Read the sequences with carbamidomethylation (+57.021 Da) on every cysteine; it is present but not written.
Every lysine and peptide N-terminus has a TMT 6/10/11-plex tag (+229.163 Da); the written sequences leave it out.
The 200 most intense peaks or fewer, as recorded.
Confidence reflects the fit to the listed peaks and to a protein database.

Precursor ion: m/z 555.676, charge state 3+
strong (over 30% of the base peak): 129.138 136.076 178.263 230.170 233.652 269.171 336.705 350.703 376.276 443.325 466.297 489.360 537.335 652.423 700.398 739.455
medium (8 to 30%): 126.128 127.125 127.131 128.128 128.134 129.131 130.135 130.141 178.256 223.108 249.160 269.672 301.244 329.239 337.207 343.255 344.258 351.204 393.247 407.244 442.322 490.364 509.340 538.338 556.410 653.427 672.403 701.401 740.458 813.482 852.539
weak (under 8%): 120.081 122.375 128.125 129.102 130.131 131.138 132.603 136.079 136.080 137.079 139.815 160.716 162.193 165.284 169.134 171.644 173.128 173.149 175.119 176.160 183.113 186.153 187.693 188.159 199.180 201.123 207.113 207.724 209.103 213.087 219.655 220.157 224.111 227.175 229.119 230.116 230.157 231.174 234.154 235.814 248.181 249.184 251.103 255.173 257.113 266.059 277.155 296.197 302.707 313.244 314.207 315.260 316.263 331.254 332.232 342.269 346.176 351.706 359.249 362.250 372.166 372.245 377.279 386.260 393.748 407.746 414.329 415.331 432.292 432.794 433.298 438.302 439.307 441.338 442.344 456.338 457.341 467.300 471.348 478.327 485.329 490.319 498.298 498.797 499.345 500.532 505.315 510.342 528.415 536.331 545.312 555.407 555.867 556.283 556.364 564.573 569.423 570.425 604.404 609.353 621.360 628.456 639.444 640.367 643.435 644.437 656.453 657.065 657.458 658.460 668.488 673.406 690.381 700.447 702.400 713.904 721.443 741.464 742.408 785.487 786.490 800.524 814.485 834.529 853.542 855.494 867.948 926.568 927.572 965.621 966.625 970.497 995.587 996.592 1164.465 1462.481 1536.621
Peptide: VHAYIISYLK
Probability: 0.99
Modified residues: only the fixed ones | Molecular formula: C75[13C]8H131N15[15N]2O18 | Bonds covered: 9 of 9 | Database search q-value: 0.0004 | Precursor neutral mass: 1664.006 Da | Stretches of unproven order: none
Explained peaks:
- reporter ion, 126.128
- reporter ion, 127.125
- reporter ion, 127.131
- reporter ion, 128.125
- reporter ion, 128.128
- reporter ion, 128.134
- reporter ion, 129.131
- reporter ion, 129.138
- reporter ion, 130.131
- reporter ion, 130.135
- reporter ion, 130.141
- reporter ion, 131.138
- imm. Y, 136.076
- imm. Y iso1, 137.079
- int. IS-28, 173.128
- int. IS-18, 183.113
- int. II-28, 199.180
- int. IS, 201.123
- int. HA, 209.103
- int. SY-28, 223.108
- int. SY-28 iso1, 224.111
- int. II, 227.175
- cleaved tag, 230.170
- cleaved tag iso1, 231.174
- b(2)^2, 233.652
- b(2)^2 iso1, 234.154
- int. YI-28, 249.160
- int. SY, 251.103
- b(3)^2, 269.171
- b(3)^2 iso1, 269.672
- int. YI, 277.155
- int. IIS-18, 296.197
- a(1), 301.244
- int. IIS, 314.207
- b(1), 329.239
- b(4)^2, 350.703
- b(4)^2 iso1, 351.204
- b(4)^2 iso2, 351.706
- y(1)-17, 359.249
- int. HAY, 372.166
- y(1), 376.276
- y(1) iso1, 377.279
- b(5)^2, 407.244
- b(5)^2 iso1, 407.746
- a(2), 438.302
- a(2) iso1, 439.307
- b(2), 466.297
- b(2) iso1, 467.300
- y(2)-18, 471.348
- y(2), 489.360
- y(2) iso1, 490.364
- b(7)-18^2, 498.298
- b(7)-18^2 iso1, 498.797
- a(3), 509.340
- a(3) iso1, 510.342
- b(3), 537.335
- b(3) iso1, 538.338
- y(3), 652.423
- y(3) iso1, 653.427
- a(4), 672.403
- a(4) iso1, 673.406
- b(4), 700.398
- b(4) iso1, 701.401
- b(4) iso2, 702.400
- y(4)-18, 721.443
- y(4), 739.455
- y(4) iso1, 740.458
- y(4) iso2, 741.464
- a(5), 785.487
- a(5) iso1, 786.490
- b(5), 813.482
- b(5) iso1, 814.485
- y(5)-18, 834.529
- y(5), 852.539
- y(5) iso1, 853.542
- b(6), 926.568
- b(6) iso1, 927.572
- y(6), 965.621
- y(6) iso1, 966.625
- b(7)-18, 995.587
- b(7)-18 iso1, 996.592

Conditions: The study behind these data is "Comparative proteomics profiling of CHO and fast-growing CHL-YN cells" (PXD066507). The analysed material came from Cricetulus griseus. Experimental condition: tmt channels: CHO-K1-IgG cells, CHL-YN-IgG cells, lung tissue (triplicates); fraction: 23. Proteolytic enzyme: trypsin. Instrument: Orbitrap Fusion Lumos, HCD.